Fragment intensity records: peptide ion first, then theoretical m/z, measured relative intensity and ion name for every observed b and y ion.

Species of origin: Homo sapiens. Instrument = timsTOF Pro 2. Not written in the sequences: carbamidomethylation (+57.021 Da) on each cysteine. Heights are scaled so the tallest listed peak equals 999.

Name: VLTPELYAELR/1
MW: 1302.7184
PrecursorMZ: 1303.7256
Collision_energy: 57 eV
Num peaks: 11
288.203 999 y2
314.207 581 b3
488.283 895 y4
540.303 313 b5
651.346 581 y5
764.430 701 y6
816.450 298 b7
887.487 388 b8
990.525 298 y8
1016.530 403 b9
1129.614 328 b10

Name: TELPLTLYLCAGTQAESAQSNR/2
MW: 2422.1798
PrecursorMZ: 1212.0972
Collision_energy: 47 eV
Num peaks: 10
344.182 842 b3
554.318 999 b5
575.290 392 y5
662.322 999 y6
768.450 196 b7
862.401 215 y8
931.513 215 b8
990.460 450 y9
1148.529 196 y11
1332.687 392 b12

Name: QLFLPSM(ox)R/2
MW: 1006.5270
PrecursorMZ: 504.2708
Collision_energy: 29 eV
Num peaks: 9
242.150 599 b2
322.154 115 y2
389.218 132 b3
409.186 170 y3
502.302 478 b4
506.239 999 y4
619.323 258 y5
766.392 269 y6
879.476 82 y7

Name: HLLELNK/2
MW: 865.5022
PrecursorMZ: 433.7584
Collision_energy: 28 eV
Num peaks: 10
251.150 679 b2
261.156 469 y2
364.234 765 b3
374.240 586 y3
493.277 999 b4
503.282 475 y4
606.361 574 b5
616.366 314 y5
720.404 351 b6
729.451 801 y6

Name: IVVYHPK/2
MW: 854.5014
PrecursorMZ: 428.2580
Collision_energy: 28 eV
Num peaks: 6
244.166 837 y2
312.228 687 b3
381.224 562 y3
544.288 275 y4
643.356 687 y5
742.425 999 y6

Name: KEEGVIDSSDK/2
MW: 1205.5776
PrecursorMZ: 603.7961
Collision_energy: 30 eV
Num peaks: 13
262.140 343 y2
387.187 562 b3
436.204 999 y4
444.209 780 b4
543.277 937 b5
551.231 328 y5
656.361 203 b6
664.315 983 y6
771.388 156 b7
820.405 734 y8
949.447 375 y9
1060.479 375 b10
1078.490 375 y10